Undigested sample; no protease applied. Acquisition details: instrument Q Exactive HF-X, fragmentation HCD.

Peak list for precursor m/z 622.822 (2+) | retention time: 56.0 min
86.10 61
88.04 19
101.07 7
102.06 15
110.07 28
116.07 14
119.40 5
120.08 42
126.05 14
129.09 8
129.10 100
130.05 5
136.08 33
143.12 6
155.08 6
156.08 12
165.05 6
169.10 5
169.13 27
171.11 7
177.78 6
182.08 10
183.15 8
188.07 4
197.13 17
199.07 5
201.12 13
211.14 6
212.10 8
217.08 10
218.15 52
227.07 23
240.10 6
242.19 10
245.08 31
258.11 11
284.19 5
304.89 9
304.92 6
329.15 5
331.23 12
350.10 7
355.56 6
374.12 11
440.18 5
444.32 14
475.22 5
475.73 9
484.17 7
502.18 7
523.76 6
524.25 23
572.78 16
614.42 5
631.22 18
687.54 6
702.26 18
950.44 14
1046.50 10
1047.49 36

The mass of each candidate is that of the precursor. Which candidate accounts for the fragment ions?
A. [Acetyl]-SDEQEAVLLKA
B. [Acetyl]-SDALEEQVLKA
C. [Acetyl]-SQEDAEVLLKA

The answer is A. Matched b and y ions stand at 10 for A, 4 for B and 7 for C.

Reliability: almost certain
Peaks accounted for: 86.10 is L/I immonium | 88.04 is D immonium | 101.07 is Q immonium | 102.06 is a1 | 130.05 is b1 | 201.12 is y2-NH3 | 217.08 is a2 | 218.15 is y2 | 227.07 is b2-H2O | 245.08 is b2 | 284.19 is int. AVL | 329.15 is int. QEA | 331.23 is y3 | 374.12 is b3 | 444.32 is y4 | 484.17 is b4-H2O | 502.18 is b4 | 614.42 is y6 | 631.22 is b5 | 702.26 is b6